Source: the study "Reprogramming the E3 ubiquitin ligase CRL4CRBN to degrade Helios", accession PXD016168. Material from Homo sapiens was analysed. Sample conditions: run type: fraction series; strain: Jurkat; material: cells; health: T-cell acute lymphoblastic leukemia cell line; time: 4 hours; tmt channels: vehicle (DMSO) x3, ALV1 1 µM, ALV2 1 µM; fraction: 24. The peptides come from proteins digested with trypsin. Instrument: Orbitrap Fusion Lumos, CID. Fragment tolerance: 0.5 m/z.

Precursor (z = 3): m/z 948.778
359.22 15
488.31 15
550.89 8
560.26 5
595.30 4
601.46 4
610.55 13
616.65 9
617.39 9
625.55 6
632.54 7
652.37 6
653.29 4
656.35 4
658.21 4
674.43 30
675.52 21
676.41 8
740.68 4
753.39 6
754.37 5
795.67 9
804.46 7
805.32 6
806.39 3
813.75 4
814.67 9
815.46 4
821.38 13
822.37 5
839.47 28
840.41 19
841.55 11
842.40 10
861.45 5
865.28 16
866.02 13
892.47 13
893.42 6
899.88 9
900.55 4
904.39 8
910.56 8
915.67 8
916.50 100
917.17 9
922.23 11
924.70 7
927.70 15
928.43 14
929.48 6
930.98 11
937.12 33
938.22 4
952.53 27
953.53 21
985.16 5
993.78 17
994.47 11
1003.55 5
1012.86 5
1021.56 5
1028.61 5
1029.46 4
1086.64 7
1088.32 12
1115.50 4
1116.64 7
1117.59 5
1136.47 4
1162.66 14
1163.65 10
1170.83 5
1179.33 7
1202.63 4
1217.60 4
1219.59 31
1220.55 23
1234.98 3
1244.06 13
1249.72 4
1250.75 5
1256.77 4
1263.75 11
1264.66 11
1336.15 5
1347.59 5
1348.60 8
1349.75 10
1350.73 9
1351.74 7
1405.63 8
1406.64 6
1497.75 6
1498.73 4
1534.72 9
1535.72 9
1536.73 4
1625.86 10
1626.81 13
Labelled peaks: y_5 617.39, y_7 +M(ox)G 821.38, y_8 +A 892.47, y_11 +PTE 1219.59, y_11^2 610.55, y_12 +Q 1347.59, b_5 839.47, b_6 +L 952.53, b_8 +PL 1162.66, b_9 +T 1263.75, b_11 +SM(ox) 1497.75, b_12 +Q 1625.86, y_6-H2O 656.35, y_18-H2O^2 994.47, y_3 or b_1 359.22, y_4 or b_2 488.31, y_6 or y_12^2 674.43, y_7+i 822.37, b_5+i 840.41, y_8+i 893.42, b_8+i 1163.65, y_11+i 1220.55, b_11+i 1498.73
First choice: (tmt)-EESTYLPLTSM(ox)QPTEAM(ox)GEEPSR
Probability correct: 99%
Molecular formula: C116[13C]4H191N28[15N]O46S2
Theoretical neutral mass: 2843.3044 Da
Matched intensity: 31%
Bonds covered: 9 of 22
Taxon: Homo sapiens